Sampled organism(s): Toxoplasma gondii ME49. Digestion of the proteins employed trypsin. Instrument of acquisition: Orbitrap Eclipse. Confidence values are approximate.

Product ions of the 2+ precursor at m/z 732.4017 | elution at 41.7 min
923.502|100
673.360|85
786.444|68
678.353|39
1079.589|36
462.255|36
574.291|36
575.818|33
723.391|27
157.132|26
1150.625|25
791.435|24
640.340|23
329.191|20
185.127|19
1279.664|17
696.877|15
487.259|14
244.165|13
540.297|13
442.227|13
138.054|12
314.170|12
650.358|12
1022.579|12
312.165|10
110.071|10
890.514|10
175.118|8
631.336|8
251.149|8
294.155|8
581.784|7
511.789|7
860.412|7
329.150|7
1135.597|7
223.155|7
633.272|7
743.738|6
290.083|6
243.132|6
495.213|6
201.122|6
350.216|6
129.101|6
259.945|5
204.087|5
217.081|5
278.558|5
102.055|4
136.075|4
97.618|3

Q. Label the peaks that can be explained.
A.
175.118	y1 +R
329.191	y3 +PG
487.259	y5 +GT
574.291	y6 +S
673.360	y7 +V
786.444	y8 +I
923.502	y9 +H
462.255	y9²⁺
1022.579	y10 +V
511.789	y10²⁺
1079.589	y11 +G
540.297	y11²⁺
1150.625	y12 +A
575.818	y12²⁺
1279.664	y13 +E
640.340	y13²⁺
696.877	y14²⁺ +L
185.127	b2 +AL
314.170	b3 +E
442.227	b5 +AG
678.353	b7 +VH
791.435	b8 +I
890.514	b9 +V
1135.597	b12 +SGT
312.165	y3-NH3
631.336	y13-H2O²⁺
157.132	a2
650.358	a7
723.391	parent-H2O²⁺
223.155	internal-HI-CO
243.132	internal-LE
251.149	internal-HI
294.155	internal-GVH
350.216	internal-VHI
102.055	immonium E
110.071	immonium H

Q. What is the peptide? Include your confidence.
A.
1. ALEAGVHIVSGTPGR [almost certain, 99%]

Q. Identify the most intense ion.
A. The peak at m/z 923.502 is the ion y9, which here means the last 9 residues (HIVSGTPGR), charge 1+.

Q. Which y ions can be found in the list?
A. y1, y3, y5, y6, y7, y8, y9, y10, y11, y12, y13 and y14.

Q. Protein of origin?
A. RNA helicase (TGME49_256770, A0A125YSV6), residues 136 to 150.